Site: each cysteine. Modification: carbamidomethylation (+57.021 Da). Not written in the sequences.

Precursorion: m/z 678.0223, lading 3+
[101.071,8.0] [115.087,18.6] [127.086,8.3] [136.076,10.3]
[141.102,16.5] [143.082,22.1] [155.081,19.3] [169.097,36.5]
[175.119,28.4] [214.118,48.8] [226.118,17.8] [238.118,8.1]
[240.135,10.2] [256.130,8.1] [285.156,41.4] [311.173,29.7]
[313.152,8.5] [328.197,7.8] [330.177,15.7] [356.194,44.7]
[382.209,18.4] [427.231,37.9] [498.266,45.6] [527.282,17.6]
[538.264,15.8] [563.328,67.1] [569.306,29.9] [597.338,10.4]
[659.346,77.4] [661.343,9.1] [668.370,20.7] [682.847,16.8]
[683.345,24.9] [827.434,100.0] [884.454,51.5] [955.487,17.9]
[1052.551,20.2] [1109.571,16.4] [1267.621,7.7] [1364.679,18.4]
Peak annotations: 827.43 -> y9; 659.35 -> y7; 884.45 -> y10; 214.12 -> b3; 498.27 -> b7; 356.19 -> b5; 285.16 -> b4; 427.23 -> b6; 169.10 -> internal PA; 569.31 -> b8; 175.12 -> y1; 683.35 -> y16++ iso1; 143.08 -> b2; 668.37 -> b9; 1052.55 -> y12; 155.08 -> internal GP; 115.09 -> a2; 1364.68 -> y16; 955.49 -> y11; 226.12 -> internal AGP; 682.85 -> y16++; 141.10 -> internal PA-CO; 1109.57 -> y13; 330.18 -> y7++; 313.15 -> internal PSAG; 127.09 -> internal GP-CO; 238.12 -> internal PSA-H2O; 256.13 -> internal PSA; 328.20 -> a5; 1267.62 -> y15
First choice: AAAAAAAAVPSAGPAGPAPTSAAGR
Confidence: very high
Other possibilities: -
Chemical formula: C86H142N28O29
Calculated mass: 2031.0498 Da
Precursor mass error: -2.3 ppm
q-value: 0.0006
Species: Homo sapiens

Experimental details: Organism(s): Homo sapiens. Sample details: treatment: Flag-p85α plasmid transfection; extract: anti-Flag immunoprecipitation, SDS-PAGE in-gel digest. The proteins underwent trypsin digestion. Run on Q Exactive, fragmented with HCD.